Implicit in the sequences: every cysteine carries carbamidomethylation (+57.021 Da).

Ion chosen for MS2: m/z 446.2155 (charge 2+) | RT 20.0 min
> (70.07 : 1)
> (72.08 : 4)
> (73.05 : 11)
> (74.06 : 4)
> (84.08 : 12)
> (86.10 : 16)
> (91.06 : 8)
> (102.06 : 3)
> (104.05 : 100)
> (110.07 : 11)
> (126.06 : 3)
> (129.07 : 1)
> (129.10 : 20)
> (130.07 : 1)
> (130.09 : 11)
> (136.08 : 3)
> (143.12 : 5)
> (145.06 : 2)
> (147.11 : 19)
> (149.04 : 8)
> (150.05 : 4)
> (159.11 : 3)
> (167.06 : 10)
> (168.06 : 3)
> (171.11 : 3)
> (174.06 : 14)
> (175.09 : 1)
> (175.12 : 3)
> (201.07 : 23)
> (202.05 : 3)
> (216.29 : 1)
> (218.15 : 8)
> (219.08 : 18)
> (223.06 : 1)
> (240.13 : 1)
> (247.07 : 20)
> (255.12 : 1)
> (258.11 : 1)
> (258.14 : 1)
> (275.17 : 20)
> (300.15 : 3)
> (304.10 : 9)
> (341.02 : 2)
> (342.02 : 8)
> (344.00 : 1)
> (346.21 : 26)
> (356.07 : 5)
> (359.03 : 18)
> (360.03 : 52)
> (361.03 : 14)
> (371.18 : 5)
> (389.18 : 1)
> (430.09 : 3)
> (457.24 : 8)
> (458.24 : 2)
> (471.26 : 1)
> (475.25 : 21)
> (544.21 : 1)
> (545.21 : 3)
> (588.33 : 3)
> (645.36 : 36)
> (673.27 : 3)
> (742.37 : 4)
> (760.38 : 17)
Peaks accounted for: y1 at 147.11, y2 at 218.15, y3 at 275.17, y4 at 346.21, y5 at 475.25, y6 at 588.33, y7 at 645.36, y8 at 760.38, b2 at 247.07, b3 at 304.10, y1-H2O at 129.10, y1-NH3 at 130.09, y3-NH3 at 258.14, y5-H2O at 457.24, y8-H2O at 742.37, a2 at 219.08, int AG at 129.07, int GI-CO at 143.12, int GI at 171.11, int EAG at 258.11, int GIE at 300.15, K-NH3 immonium at 84.08, L/I immonium at 86.10, E immonium at 102.06, M immonium at 104.05
What it could be:
1. MDGIEAGAK	99%
Modified residues: none; Precursor error: -0.4 ppm; Share of listed intensity explained: 61%; Bond coverage: 8 of 8; Species: Frankia alni; Order not fixed by the main ion series: none

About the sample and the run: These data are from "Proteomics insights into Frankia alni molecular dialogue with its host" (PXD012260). Derived from Frankia alni ACN14a. Proteolysis: trypsin. Instrument: Q Exactive.